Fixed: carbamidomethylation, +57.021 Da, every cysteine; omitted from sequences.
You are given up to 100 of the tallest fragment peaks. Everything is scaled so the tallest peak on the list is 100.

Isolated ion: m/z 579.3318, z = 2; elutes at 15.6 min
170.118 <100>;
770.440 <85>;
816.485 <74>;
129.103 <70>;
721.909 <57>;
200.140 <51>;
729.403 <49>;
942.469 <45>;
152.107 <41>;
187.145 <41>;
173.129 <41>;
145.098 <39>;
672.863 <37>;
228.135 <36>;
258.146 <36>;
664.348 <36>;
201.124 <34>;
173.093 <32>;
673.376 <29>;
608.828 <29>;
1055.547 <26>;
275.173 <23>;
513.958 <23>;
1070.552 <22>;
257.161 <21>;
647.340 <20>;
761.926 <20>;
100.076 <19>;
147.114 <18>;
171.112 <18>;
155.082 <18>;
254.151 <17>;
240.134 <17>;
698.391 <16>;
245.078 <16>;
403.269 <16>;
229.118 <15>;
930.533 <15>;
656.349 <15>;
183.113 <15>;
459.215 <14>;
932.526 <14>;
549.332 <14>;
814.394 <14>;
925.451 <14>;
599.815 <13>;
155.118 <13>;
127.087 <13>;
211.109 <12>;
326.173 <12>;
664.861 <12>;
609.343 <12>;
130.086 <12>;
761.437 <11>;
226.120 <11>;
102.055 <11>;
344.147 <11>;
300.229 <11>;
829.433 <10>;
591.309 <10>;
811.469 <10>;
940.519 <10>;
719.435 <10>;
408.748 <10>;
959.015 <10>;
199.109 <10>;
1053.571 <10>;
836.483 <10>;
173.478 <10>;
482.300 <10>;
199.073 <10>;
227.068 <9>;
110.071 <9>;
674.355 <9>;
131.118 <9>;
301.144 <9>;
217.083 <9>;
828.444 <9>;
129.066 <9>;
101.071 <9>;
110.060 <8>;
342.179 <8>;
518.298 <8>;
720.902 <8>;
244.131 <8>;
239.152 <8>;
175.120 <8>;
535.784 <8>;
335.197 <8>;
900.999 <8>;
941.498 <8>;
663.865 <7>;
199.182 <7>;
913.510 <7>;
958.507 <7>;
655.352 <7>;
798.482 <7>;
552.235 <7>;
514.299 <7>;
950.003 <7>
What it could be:
* NLNPGLK[hydroxyisobutyryl]TSK (90%)
Calculated mass: 1156.6452 Da | Mass error: +3.3 ppm | Intensity explained: 19% | Bonds covered: 6 of 9 | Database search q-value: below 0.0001 | Protein: Inactive phospholipase C-like protein 2 (Plcl2, Q8K394) | Organism: Mus musculus | Precursor neutral mass: 1156.649 Da | Order not fixed by the main ion series: N1-L2, G5-L6, T8-S9
Fragment annotation:
816.485 y7
129.103 y1-H2O
200.140 a2
228.135 b2
147.114 y1
930.533 y8
549.332 y4
211.109 b2-NH3
609.343 b6
130.086 y1-NH3
719.435 y6
408.748 y7++
342.179 b3
335.197 y3
913.510 y8-NH3
798.482 y7-H2O

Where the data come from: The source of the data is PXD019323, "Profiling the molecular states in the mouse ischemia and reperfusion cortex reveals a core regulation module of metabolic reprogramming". The biological source of the sample is Mus musculus. Protease used: trypsin. The measurements used Q Exactive Plus as the mass spectrometer and HCD for fragmentation.